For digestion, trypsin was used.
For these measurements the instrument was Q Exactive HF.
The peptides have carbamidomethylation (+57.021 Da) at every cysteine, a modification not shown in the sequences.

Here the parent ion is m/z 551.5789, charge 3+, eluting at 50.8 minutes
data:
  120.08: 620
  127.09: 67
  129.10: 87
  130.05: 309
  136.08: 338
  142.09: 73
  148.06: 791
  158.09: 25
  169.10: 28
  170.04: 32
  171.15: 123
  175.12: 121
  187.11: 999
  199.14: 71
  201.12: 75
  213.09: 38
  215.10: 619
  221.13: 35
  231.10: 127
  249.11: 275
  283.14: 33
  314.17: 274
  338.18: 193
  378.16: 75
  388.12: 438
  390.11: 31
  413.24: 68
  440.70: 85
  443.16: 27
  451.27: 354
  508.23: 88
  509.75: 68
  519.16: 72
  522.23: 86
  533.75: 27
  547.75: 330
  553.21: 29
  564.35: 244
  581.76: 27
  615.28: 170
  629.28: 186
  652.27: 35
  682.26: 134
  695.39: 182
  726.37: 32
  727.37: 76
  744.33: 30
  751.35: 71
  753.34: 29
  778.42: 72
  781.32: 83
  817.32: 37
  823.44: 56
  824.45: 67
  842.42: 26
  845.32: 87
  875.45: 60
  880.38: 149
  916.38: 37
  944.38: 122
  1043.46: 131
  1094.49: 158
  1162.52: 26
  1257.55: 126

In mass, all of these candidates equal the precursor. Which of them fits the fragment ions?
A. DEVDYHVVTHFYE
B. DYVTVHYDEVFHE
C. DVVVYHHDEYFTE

Option: C; peptide: DVVVYHHDEYFTE. b and y ions matched in the spectrum: 2 for A, 3 for B and 10 for C.

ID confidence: 99%
Peak annotations:
148.06 → y1
249.11 → y2
215.10 → b2
314.17 → b3
413.24 → b4
1094.49 → b9
547.75 → b9^2
1257.55 → b10
629.28 → b10^2
753.34 → b12^2
130.05 → y1-H2O
231.10 → y2-H2O
378.16 → y3-H2O
744.33 → b12-H2O^2
187.11 → a2
171.15 → int VV-CO
199.14 → int VV
553.21 → int YHHD
120.08 → Imm-F
136.08 → Imm-Y